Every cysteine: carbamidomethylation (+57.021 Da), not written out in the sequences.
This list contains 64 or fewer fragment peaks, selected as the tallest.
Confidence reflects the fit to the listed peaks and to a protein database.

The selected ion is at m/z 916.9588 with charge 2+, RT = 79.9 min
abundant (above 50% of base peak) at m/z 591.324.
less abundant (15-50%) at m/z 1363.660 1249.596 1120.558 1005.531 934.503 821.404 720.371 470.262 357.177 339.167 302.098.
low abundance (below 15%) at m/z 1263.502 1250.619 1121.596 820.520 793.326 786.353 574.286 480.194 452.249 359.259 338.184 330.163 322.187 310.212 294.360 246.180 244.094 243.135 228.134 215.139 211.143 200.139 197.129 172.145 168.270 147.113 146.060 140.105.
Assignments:
338.18 → y2 +YR
591.32 → y5 +PGV
720.37 → y6 +E
821.40 → y7 +T
934.50 → y8 +L
1005.53 → y9 +A
1120.56 → y10 +D
1249.60 → y11 +E
1363.66 → y12 +N
243.14 → b2 +EL
357.18 → b3 +N
470.26 → b4 +L
339.17 → b3-H2O
452.25 → b4-H2O
215.14 → a2
200.14 → int. LN-CO
228.13 → int. LN
244.09 → int. NE
Assignment: ELNLNEDALTEPGVYR - 0.99
Modified residues: none; Molecular formula: C79H125N21O29; Precursor error: +4.3 ppm; Backbone bonds with an ion: 11 of 15; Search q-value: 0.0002

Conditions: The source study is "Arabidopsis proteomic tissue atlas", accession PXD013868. Sample organism: Arabidopsis thaliana. Experimental condition: strain: Columbia-0; genotype: wild type. The proteins had been digested by trypsin. Fragmentation was carried out by HCD, with Q Exactive HF as the instrument.